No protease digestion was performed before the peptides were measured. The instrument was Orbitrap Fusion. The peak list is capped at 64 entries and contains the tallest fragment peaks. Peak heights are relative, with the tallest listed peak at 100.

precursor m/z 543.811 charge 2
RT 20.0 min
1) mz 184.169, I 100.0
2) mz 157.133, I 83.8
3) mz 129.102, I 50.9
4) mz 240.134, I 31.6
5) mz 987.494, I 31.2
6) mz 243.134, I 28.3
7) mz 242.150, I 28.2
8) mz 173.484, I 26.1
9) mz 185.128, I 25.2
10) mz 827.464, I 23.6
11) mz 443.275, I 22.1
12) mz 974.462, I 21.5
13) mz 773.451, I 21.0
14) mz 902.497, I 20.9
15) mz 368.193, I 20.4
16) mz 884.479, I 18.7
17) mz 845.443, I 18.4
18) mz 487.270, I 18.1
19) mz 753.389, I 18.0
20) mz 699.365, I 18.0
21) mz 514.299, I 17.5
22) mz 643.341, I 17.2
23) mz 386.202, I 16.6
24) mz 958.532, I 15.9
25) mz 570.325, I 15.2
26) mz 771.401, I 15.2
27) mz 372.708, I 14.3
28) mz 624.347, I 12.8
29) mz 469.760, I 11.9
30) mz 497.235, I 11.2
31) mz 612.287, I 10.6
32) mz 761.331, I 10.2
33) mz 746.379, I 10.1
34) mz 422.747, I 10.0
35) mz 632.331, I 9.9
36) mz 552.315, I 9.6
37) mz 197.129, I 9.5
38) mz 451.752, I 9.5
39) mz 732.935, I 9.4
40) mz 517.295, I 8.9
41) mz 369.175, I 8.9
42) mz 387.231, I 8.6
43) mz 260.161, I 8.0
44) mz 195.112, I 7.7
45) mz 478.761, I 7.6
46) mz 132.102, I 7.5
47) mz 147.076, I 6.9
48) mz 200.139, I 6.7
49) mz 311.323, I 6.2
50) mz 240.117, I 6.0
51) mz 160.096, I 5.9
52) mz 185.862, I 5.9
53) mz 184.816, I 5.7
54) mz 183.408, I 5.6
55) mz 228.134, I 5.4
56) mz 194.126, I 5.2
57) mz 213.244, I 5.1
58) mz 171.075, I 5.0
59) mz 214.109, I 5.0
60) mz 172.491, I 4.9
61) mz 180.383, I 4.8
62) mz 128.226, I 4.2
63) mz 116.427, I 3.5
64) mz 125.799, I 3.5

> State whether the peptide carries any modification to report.
No, nothing to report.

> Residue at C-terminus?
The residue is leucine or isoleucine (L/I).

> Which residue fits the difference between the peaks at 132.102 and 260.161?
Observed 128.059, residue mass 128.059, matched to glutamine (Q).

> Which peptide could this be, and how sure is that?
- ALEKQEKQL (confidence 98%)

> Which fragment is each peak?
mz,ion
132.10,y(1)
157.13,a(2)
185.13,b(2)
242.15,y(2)-H2O
243.13,y(2)-NH3
260.16,y(2)
368.19,int. EKQ-H2O
386.20,int. EKQ
387.23,y(6)++
451.75,y(7)++
514.30,int. KQEK
517.30,y(4)
552.32,b(5)-H2O
570.33,b(5)
699.37,b(6)
773.45,y(6)
827.46,b(7)
884.48,y(7)-H2O
902.50,y(7)

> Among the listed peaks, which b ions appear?
b2, b5, b6 and b7.

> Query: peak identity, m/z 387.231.
m/z 387.231: y(6)++, the last 6 residues (KQEKQL), charge 2+.